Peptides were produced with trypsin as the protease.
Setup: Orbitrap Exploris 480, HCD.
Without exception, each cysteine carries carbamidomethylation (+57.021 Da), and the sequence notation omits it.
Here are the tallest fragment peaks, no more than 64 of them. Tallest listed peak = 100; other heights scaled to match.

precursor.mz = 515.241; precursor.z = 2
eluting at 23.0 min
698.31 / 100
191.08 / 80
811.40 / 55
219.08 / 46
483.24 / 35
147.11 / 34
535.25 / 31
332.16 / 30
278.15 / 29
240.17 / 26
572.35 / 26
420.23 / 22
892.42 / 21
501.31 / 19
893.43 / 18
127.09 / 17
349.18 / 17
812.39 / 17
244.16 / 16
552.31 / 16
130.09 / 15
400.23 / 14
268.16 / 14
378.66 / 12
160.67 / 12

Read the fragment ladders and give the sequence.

A neutral mass of 1028.467 Da follows from the precursor at m/z 515.241 with charge 2+.

y series (read from the C-terminus; start 19.018, water plus a proton):
y1 147.11: +128.09 = K
y2 278.15: +131.04 = M
y3 349.18: +71.03 = A
y4 420.23: +71.05 = A
y5 535.25: +115.02 = D
y6 698.31: +163.06 = Y
y7 811.40: +113.09 = L/I
Step from the last y ion to MH+: 218.07 = a gap that could be A + M(+15.99), or M + S

b ladder as read from the N-terminus, with a proton (1.007) as the base:
b2 219.08: +218.07 = a gap that could be A + M(+15.99), or M + S
b3 332.16: +113.08 = L/I

What the steps support is [218.07]LYDAAMK; they leave the rest open. Mass does not tell L from I, so L stands for either.

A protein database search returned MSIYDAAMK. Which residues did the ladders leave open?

The gap of 218.07 is MS, calculated 218.073.
Whole peptide: calculated 1028.467 Da, measured 1028.467.

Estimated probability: 0.99
Identified fragments:
ion	m/z
y1-NH3	130.09
y1	147.11
a2	191.08
b2	219.08
y2	278.15
b3	332.16
y3	349.18
y4	420.23
y5	535.25
y6	698.31
y7	811.40